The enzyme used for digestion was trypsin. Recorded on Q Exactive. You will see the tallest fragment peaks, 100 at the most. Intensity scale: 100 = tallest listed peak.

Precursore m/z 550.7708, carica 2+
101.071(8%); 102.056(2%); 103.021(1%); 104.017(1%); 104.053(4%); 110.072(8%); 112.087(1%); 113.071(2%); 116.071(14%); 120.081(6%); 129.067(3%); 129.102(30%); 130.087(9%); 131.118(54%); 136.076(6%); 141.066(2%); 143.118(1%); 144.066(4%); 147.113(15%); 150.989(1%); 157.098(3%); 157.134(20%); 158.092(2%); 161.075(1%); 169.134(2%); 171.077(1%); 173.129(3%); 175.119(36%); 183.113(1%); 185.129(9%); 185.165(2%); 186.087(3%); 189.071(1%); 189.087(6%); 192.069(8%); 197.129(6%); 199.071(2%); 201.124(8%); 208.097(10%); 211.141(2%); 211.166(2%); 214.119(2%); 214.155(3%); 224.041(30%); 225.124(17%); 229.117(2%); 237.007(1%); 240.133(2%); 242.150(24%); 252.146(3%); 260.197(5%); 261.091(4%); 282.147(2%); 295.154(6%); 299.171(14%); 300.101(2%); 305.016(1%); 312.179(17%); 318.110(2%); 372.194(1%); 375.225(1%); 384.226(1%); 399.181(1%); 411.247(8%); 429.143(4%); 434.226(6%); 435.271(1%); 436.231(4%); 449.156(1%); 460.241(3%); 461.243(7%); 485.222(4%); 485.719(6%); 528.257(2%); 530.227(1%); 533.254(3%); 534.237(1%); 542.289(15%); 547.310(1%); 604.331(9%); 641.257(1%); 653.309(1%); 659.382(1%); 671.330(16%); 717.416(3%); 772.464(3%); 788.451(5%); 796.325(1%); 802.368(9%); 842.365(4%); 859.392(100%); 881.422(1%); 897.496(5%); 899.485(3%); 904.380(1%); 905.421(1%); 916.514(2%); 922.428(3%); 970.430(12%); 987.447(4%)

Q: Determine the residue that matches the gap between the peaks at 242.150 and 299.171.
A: Gap 57.021: glycine (G), residue mass 57.021.

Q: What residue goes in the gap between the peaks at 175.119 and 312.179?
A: It works out to 137.060, which fits histidine (H) (residue mass 137.059).

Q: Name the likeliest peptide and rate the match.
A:
1. LQGMEMVHR (confidence 99%)

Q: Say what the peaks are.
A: immonium Q = 101.07; immonium E = 102.06; immonium M = 104.05; immonium H = 110.07; immonium R-NH3 = 112.09; y1-NH3 = 158.09; GM-CO internal = 161.08; y1 = 175.12; QG internal = 186.09; GM internal = 189.07; a2 = 214.16; b2-NH3 = 225.12; b2 = 242.15; ME internal = 261.09; b3-NH3 = 282.15; y2-NH3 = 295.15; b3 = 299.17; GME-H2O internal = 300.10; y2 = 312.18; GME internal = 318.11; y3 = 411.25; GMEM internal = 449.16; y8-H2O^2 = 485.22; y8-NH3^2 = 485.72; y4 = 542.29; y5-H2O = 653.31; y5 = 671.33; y6 = 802.37; y7-NH3 = 842.37; y7 = 859.39; y8-NH3 = 970.43; y8 = 987.45

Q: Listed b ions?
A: b2 and b3.

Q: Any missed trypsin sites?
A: There are none.

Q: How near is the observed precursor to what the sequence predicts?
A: The m/z should be 550.7706 in theory, so the error is +0.3 ppm.